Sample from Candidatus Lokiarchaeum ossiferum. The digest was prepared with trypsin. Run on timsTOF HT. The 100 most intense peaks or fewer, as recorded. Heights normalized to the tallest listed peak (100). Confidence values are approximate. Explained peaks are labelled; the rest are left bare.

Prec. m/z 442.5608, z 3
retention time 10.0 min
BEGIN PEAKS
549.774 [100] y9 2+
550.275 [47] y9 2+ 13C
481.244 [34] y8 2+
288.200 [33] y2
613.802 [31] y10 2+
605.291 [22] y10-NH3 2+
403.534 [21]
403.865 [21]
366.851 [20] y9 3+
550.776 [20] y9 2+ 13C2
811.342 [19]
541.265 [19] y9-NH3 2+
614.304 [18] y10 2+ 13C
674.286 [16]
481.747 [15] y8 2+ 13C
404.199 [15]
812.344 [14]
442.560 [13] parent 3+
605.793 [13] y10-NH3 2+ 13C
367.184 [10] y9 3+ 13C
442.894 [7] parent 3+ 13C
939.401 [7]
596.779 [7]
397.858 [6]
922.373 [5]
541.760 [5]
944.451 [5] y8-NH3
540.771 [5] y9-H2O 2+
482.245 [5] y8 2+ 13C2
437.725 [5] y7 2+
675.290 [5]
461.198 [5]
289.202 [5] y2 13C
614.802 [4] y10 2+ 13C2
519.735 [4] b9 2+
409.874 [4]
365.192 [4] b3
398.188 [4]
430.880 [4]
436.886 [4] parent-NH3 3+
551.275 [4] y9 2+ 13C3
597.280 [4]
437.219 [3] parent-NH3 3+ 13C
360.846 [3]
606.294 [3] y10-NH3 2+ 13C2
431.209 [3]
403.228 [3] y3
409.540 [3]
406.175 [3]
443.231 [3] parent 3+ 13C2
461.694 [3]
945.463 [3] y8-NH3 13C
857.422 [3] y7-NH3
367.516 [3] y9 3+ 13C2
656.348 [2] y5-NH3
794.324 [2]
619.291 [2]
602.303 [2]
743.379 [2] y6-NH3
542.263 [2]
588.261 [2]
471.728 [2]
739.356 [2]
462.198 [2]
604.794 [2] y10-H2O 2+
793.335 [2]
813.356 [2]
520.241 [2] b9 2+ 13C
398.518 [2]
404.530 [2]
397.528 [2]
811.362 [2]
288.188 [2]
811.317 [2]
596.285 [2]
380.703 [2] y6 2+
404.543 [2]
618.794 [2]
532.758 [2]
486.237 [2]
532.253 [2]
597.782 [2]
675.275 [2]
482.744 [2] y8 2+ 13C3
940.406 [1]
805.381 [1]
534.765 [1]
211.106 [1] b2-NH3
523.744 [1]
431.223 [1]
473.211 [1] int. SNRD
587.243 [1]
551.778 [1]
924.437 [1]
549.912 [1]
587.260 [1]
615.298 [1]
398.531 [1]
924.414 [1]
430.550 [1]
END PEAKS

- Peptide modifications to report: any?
  No, there is none to report.

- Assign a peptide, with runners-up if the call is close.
  VQHSNSNRDLR 99%